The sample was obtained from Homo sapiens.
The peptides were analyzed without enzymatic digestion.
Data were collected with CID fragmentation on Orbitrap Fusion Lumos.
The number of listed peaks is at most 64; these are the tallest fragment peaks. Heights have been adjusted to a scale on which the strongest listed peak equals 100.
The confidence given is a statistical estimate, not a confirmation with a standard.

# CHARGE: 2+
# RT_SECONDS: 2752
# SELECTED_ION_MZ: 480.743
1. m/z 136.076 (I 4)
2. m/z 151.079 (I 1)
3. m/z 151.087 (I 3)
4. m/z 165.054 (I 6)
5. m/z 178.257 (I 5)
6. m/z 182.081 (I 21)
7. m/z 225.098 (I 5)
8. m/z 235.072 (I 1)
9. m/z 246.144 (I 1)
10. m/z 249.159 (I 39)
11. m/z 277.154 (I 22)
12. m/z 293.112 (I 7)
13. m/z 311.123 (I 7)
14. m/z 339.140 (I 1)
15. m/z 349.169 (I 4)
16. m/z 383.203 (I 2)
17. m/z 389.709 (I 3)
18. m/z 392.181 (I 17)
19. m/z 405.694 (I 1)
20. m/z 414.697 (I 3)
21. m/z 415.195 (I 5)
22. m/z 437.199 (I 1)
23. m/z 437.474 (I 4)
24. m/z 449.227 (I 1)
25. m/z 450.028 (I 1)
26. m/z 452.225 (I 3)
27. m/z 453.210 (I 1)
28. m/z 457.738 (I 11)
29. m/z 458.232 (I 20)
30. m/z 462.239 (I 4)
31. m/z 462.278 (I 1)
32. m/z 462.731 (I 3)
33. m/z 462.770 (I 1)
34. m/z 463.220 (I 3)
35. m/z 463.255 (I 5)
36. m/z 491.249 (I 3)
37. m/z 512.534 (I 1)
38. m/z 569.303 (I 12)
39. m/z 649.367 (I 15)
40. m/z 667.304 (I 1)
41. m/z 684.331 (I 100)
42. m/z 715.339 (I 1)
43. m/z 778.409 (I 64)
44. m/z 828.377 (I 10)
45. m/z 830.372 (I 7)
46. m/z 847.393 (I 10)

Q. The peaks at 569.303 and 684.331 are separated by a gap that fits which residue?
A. The gap is 115.028, which matches aspartate (D), residue mass 115.027.

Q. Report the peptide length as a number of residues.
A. The peptide is 8 residues long.

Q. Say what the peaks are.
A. 246.144 y2; 383.203 y3; 569.303 y5; 684.331 y6; 847.393 y7; 277.154 b2; 392.181 b3; 491.249 b4; 715.339 b6; 415.195 b7++; 452.225 y4-H2O; 453.210 y4-NH3; 667.304 y6-NH3; 830.372 y7-NH3; 349.169 b6-H2O++; 249.159 a2; 463.255 a4; 225.098 internal-SH; 339.140 internal-SHN; 136.076 imm Y

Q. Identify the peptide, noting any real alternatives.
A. IYDVSHNI (very strong, 99%)

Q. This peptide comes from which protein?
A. RNA-splicing ligase RtcB homolog (RTCB, Q9Y3I0), residues 348 to 355.

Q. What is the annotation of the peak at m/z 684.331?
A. The peak at m/z 684.331 comes from y6, that is, the last 6 residues (DVSHNI), charge 1+.

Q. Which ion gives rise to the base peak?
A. The m/z 684.331 peak is y6, meaning the last 6 residues (DVSHNI), charge 1+.

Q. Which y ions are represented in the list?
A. y2, y3, y5, y6 and y7.